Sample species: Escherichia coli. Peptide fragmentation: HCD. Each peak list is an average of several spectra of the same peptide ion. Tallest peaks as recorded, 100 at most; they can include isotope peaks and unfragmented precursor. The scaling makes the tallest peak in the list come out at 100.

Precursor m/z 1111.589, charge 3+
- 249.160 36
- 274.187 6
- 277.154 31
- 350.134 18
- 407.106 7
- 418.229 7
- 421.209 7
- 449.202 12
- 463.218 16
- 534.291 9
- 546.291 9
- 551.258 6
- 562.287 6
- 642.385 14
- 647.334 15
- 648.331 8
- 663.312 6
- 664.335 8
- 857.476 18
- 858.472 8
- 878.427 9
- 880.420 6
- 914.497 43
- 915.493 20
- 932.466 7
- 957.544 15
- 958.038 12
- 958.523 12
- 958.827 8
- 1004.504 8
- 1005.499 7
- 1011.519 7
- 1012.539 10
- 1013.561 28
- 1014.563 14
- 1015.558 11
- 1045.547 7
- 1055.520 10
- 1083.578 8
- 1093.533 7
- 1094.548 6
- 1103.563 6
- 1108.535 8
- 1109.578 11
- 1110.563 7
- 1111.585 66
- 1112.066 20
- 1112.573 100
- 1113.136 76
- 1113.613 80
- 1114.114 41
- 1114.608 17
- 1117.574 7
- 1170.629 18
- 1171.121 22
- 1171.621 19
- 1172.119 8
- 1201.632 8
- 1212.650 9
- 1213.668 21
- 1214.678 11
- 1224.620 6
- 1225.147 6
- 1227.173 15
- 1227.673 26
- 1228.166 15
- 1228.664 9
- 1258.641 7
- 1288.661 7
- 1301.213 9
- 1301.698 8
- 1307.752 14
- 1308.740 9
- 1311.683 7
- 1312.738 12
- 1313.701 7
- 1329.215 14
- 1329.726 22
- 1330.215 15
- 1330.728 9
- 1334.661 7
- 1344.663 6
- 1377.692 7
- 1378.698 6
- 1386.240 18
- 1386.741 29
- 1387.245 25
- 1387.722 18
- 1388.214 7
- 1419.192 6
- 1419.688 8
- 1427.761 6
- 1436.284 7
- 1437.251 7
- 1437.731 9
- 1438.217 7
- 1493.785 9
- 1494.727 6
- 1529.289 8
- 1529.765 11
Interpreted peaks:
249.160	a2
277.154	b2
350.134	YAD internal
418.229	y4
449.202	YADV internal
463.218	b4
534.291	a5
546.291	y6
562.287	b5
647.334	y7
648.331	y7 iso1
857.476	y9
858.472	y9 iso1
880.420	b8
914.497	y10
915.493	y10 iso1
957.544	y19^2
958.038	y19^2 iso1
1013.561	y11
1014.563	y11 iso1
1015.558	y11 iso2
1108.535	b10
1111.585	parent^3
1170.629	y23^2
1171.121	y23^2 iso1
1171.621	y23^2 iso2
1172.119	y23^2 iso3
1201.632	b22-NH3^2
1213.668	y13
1214.678	y13 iso1
1227.173	y24^2
1227.673	y24^2 iso1
1228.166	y24^2 iso2
1228.664	y24^2 iso3
1312.738	y14
1329.215	y26^2
1329.726	y26^2 iso1
1330.215	y26^2 iso2
1330.728	y26^2 iso3
1386.240	y27^2
1386.741	y27^2 iso1
1387.245	y27^2 iso2
Rank 1: IYADVNGFLDPVDFRGQLVTVVGPITGAVDGK (99%)
Modified residues: none | Monoisotopic mass: 3331.7452 Da | Protein: Uncharacterized lipoprotein YeaY (yeaY, P0AA91) | Stretches of unproven order: I1-Y2, A3-D4, G7-F8, P11-D13, F14-L18, T20-V21, P24-I25, G27-A28, V29-K32